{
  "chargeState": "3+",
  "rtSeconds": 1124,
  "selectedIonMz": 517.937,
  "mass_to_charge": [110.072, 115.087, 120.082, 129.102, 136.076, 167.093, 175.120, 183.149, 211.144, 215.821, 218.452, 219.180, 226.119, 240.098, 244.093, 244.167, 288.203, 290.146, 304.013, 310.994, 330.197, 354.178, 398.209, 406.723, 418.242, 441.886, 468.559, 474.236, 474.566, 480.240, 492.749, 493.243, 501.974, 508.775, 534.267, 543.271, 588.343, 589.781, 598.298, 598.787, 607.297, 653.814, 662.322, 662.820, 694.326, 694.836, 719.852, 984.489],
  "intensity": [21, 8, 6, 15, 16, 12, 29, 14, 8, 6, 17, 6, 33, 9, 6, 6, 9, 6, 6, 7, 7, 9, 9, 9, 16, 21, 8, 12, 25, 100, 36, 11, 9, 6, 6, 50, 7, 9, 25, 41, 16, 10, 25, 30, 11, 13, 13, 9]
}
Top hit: LPQQTGDH[Oxidation]AGIKDR (probable)
Monoisotopic mass: 1550.7801 Da | Bonds covered: 11 of 13 | Protein's organism: Homo sapiens | Neutral mass: 1550.789 Da | Order not fixed by the main ion series: G6-D7, G10-I11
Assignments: Imm-H 110.072, y1 175.120, a2 183.149, b2 211.144, int PQ 226.119, y2 290.146, y6 2+ 330.197, int PQQ 354.178, y7-NH3 2+ 398.209, y7 2+ 406.723, y3 418.242, y13 3+ 480.240, y9 2+ 492.749, y10-H2O 2+ 534.267, y10 2+ 543.271, y5 588.343, y11-H2O 2+ 598.298, y11-NH3 2+ 598.787, y11 2+ 607.297, y12-H2O 2+ 662.322, y12-NH3 2+ 662.820, y13 2+ 719.852, y9 984.489

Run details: In terms of species, the sample is from Homo sapiens. Proteins were subjected to digestion with trypsin. Instrument: Q Exactive (fragmentation by HCD).